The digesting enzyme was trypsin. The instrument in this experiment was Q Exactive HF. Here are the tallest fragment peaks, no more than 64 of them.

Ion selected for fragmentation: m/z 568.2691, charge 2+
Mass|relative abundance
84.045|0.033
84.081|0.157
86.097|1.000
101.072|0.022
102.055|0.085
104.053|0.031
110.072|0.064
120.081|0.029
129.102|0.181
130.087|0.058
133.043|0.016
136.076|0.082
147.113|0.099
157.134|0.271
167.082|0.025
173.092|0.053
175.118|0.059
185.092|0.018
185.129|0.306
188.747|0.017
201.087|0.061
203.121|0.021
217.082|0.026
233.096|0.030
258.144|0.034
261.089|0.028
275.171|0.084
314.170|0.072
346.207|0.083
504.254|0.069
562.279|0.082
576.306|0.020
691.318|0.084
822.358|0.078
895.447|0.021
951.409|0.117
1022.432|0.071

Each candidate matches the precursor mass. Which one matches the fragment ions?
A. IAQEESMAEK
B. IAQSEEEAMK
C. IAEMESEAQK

Option C. Counting the matched b and y ions gives 4 for A, 4 for B and 10 for C.

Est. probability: 99%
Fragment assignments: 147.113: y1 | 275.171: y2 | 346.207: y3 | 562.279: y5 | 691.318: y6 | 822.358: y7 | 951.409: y8 | 1022.432: y9 | 185.129: b2 | 314.170: b3 | 129.102: y1-H2O | 130.087: y1-NH3 | 258.144: y2-NH3 | 157.134: a2 | 173.092: int AE-CO | 201.087: int AE | 217.082: int ES | 233.096: int EM-CO | 261.089: int EM | 84.045: immonium E-H2O | 84.081: immonium K-NH3 | 86.097: immonium L/I | 101.072: immonium Q | 102.055: immonium E | 104.053: immonium M